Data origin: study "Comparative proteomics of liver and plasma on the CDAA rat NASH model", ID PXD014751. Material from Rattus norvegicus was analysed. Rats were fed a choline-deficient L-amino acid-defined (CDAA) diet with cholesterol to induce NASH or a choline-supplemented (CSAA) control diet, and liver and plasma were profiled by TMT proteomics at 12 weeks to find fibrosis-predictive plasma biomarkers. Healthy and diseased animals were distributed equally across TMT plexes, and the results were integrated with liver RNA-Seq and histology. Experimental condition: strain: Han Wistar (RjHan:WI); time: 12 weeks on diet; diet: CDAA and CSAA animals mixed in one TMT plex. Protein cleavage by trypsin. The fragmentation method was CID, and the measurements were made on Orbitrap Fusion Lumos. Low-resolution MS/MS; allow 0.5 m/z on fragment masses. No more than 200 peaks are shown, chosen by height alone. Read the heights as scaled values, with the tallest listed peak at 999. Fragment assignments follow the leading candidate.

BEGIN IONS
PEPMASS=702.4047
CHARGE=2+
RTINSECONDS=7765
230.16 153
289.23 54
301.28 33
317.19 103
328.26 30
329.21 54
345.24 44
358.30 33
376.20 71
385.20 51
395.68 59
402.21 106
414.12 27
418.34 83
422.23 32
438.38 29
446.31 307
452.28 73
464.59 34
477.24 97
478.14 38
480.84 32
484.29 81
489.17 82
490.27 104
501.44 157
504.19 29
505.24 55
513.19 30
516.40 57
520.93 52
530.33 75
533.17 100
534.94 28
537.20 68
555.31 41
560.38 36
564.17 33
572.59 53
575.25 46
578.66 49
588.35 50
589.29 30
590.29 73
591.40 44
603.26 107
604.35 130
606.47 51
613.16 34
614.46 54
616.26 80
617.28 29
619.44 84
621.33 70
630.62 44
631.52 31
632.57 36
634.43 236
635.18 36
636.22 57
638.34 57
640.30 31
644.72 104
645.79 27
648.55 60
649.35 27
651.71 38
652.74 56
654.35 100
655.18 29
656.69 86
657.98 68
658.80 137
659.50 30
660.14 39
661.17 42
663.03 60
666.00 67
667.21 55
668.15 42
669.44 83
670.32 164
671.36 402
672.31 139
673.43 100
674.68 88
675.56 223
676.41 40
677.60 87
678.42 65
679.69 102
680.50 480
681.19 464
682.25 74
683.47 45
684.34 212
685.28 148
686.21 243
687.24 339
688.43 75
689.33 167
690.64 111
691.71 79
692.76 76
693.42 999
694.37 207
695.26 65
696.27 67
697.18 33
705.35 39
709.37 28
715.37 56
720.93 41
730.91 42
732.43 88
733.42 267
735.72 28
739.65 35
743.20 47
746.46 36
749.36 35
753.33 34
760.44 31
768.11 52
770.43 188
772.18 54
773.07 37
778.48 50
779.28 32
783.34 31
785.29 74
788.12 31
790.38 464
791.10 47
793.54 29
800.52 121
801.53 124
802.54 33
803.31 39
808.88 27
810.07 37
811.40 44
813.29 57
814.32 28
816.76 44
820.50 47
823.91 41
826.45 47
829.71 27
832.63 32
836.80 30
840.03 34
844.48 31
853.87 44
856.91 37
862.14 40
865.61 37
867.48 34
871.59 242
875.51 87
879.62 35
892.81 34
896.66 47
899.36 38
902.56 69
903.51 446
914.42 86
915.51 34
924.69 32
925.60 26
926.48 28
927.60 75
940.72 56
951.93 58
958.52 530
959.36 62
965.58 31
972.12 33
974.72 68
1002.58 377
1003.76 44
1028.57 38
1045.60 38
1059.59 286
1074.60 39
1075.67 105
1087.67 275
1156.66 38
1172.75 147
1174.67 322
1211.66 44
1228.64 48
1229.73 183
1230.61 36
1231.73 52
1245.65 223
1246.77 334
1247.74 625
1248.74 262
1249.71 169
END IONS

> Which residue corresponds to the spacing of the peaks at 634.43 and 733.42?
A residue mass of 99.07, that of valine (V), matches the observed gap of 98.99.

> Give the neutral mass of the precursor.
1402.795 Da = 2 × (m/z − 1.00728).

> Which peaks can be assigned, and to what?
289.23 a1, 317.19 b1, 345.24 y3, 402.21 y4, 418.34 a2, 446.31 b2, 484.29 y5-NH3, 501.44 y5, 533.17 b3, 614.46 y6, 634.43 b4, 671.36 y7, 672.31 y7 isotope, 693.42 p-H2O++, 715.37 b5-H2O, 733.42 b5, 770.43 y8, 790.38 b6, 871.59 y9, 875.51 a7, 903.51 b7, 958.52 y10, 959.36 y10 isotope, 1002.58 b8, 1003.76 b8 isotope, 1059.59 b9, 1087.67 y11, 1172.75 b10, 1211.66 b11-H2O, 1229.73 b11, 1230.61 b11 isotope

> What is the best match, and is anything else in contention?
(+229.16)-SESTVGIVGLGR
Certainty: secure

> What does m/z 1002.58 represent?
At m/z 1002.58 the ion is b8, which denotes the first 8 residues (SESTVGIV), charge 1+.

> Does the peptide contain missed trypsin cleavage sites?
There are none.